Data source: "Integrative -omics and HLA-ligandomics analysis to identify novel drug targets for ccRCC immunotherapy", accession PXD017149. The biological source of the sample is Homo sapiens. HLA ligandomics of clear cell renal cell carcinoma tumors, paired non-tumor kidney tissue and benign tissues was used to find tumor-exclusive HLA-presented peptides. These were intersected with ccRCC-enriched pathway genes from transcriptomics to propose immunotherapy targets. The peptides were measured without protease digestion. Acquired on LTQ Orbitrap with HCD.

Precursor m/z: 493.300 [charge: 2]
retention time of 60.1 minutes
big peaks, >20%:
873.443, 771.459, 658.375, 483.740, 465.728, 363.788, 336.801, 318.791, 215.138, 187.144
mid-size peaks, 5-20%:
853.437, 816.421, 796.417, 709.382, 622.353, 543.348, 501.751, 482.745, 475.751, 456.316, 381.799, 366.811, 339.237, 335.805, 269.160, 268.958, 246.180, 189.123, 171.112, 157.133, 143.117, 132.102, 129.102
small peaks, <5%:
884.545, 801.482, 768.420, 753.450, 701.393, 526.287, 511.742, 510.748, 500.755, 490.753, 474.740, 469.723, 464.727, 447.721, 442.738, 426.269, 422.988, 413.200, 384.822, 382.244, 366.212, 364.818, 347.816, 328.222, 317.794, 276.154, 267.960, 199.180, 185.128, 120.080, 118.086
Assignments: 118.09 [y1]; 187.14 [a2]; 215.14 [b2]; 246.18 [y2]; 328.22 [b3]; 339.24 [internal-PIK]; 413.20 [internal-LDSP]; 426.27 [internal-SPIK]; 456.32 [y4]; 543.35 [y5]; 658.38 [y6]; 753.45 [y7-H2O]; 771.46 [y7]; 884.55 [y8]
Assignment: TLLDSPIKV (confidence 99%)
Modified residues: none
Theoretical neutral mass: 984.5855 Da
Backbone bonds with an ion: 7 of 8
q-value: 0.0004
Source protein: Apolipoprotein B-100 (APOB, P04114)
Position in protein: 2018-2026
Order not fixed by the main ion series: P6-I7